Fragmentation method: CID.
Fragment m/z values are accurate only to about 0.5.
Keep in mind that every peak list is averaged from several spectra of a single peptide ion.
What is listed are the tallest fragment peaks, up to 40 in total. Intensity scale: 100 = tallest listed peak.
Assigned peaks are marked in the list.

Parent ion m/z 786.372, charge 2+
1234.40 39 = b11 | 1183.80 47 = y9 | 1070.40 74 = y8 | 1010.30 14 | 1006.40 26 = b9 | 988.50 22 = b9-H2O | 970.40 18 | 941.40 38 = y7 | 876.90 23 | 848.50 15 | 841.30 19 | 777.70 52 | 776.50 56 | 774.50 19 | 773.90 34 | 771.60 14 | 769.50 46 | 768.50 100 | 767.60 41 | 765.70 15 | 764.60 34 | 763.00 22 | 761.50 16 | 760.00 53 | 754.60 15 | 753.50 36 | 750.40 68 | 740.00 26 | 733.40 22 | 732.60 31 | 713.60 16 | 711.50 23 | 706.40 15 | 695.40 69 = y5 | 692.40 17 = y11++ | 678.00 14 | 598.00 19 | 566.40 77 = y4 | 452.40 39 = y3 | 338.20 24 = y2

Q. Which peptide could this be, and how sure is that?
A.
1. TSSIIEM[+15.9949]VENNYR 0.99

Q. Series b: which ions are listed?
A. b9 and b11.

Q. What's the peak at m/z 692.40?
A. m/z 692.40: y11++, the last 11 residues (SIIEMVENNYR), charge 2+.

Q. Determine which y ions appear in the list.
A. y2, y3, y4, y5, y7, y8, y9 and y11.